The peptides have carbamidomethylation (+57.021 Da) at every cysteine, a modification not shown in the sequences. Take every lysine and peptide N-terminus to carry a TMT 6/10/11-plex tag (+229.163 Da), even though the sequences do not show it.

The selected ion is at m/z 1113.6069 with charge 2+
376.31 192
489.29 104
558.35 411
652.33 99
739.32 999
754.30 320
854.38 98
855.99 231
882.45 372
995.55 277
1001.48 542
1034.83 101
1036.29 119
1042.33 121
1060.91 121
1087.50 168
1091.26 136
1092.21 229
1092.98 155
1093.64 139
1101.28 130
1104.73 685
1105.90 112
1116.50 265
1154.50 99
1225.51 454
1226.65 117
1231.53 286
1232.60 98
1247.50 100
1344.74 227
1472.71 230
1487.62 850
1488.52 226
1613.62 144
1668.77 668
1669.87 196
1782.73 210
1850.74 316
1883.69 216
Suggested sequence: LTNPVQLDDFDSYIK, probability 99%
Matched intensity: 81%; Bond coverage: 13 of 14; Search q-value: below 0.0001
Peak assignments:
ion	m/z
y(1)+	376.31
y(2)+	489.29
b(3)+	558.35
y(3)+	652.33
y(4)+	739.32
b(5)+	754.30
y(5)+	854.38
b(6)+	882.45
b(7)+	995.55
y(6)+	1001.48
b(8)-NH3+	1093.64
p-H2O++	1104.73
y(7)+	1116.50
b(9)+	1225.51
b(9)+ isotope	1226.65
y(8)+	1231.53
y(8)+ isotope	1232.60
y(9)+	1344.74
y(10)+	1472.71
b(11)+	1487.62
b(11)+ isotope	1488.52
y(12)+	1668.77
y(12)+ isotope	1669.87
y(13)+	1782.73
b(14)+	1850.74
y(14)+	1883.69

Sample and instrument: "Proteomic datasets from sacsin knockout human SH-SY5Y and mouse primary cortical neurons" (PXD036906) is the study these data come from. The sample comes from Mus musculus. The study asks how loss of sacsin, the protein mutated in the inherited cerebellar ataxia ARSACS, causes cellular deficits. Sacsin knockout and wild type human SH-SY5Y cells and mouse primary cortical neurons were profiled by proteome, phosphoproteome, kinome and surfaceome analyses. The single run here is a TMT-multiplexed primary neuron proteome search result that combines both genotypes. The peptides result from digestion with trypsin. Peptide fragmentation: CID. The fragment scans are low resolution (about ±0.5 m/z).